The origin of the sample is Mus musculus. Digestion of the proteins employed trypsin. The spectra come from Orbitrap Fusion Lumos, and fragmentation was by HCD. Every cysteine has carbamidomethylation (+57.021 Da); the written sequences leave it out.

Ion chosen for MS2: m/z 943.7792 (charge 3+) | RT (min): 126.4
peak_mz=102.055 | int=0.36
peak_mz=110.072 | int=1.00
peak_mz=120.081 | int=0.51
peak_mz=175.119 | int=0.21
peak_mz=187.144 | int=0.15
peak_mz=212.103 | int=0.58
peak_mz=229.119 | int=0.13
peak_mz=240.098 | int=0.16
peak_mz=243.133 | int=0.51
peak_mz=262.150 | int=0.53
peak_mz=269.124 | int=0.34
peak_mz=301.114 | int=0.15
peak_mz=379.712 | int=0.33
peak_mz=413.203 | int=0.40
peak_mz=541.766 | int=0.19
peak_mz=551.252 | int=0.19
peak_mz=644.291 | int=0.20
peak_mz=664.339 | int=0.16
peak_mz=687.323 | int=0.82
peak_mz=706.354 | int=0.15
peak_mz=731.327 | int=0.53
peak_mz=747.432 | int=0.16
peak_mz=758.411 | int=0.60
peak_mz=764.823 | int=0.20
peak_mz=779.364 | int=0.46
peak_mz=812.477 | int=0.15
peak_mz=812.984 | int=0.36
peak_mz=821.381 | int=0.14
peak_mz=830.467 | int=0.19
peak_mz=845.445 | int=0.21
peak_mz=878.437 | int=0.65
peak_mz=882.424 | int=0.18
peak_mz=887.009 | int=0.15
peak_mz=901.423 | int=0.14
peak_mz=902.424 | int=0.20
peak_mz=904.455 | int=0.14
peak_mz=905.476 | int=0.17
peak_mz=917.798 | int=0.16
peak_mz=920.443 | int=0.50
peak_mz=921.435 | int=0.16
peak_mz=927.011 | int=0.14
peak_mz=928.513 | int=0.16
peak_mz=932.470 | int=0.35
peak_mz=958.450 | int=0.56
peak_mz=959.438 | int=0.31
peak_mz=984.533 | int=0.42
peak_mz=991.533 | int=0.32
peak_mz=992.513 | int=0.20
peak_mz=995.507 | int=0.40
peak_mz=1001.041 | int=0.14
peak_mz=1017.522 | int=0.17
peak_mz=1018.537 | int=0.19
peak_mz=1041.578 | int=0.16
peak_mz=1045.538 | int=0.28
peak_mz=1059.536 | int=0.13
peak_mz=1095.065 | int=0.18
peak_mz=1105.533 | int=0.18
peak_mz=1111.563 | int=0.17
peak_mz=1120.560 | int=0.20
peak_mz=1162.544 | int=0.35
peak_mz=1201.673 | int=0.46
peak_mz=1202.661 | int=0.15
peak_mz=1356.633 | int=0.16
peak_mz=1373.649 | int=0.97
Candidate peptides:
- SPLDPDSGLLSCTLPNGFGGLSGPEGER, 90%
PTMs: only the fixed ones | Formula: C120H189N33O44S | Calculated mass: 2828.3287 Da | Matched intensity: 33% | Cleavages seen: 12 of 27 | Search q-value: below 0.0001 | Residues the ladder does not order: S1-D4, P5-S7, G8-L9, S11-L14, P15-N16, G20-L21, G23-E27
Peak assignments:
E immonium: 102.055
F immonium: 120.081
y1: 175.119
int PNG: 269.124
b4: 413.203
y6: 644.291
y14^2: 687.323
y7: 731.327
b9: 882.424
y9: 901.423
y10: 958.450
b10: 995.507
y21^2: 1059.536
y11: 1105.533
y12: 1162.544
y14-NH3: 1356.633
y14: 1373.649